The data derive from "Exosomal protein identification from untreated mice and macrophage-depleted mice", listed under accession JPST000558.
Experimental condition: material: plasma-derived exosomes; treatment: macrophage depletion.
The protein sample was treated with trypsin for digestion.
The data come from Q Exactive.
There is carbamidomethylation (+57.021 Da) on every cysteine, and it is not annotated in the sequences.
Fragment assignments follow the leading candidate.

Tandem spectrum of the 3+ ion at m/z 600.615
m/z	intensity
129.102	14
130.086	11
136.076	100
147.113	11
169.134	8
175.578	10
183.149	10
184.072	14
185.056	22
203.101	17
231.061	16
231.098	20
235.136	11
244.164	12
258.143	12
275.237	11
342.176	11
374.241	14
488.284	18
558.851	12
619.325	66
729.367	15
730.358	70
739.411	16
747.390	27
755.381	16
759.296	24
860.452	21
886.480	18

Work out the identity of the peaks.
[(147.113, "y_1"), (374.241, "y_3"), (488.284, "y_4"), (619.325, "y_5"), (747.390, "y_6"), (231.061, "b_2"), (129.102, "y_1-H2O"), (130.086, "y_1-NH3"), (730.358, "y_6-NH3"), (759.296, "b_7-H2O"), (342.176, "NNL internal"), (136.076, "Imm-Y")]

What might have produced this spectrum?
DDSQSMLYLQMNNLK - 99%

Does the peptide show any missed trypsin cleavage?
Count: 0.

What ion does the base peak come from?
Ion Imm-Y is the peak at m/z 136.076: the immonium ion of tyrosine.

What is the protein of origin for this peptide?
Anti-lipoteichoic acid heavy chain variable region (Q2VR03), residues 75 to 89 (not unique: other genes encoding it, 9).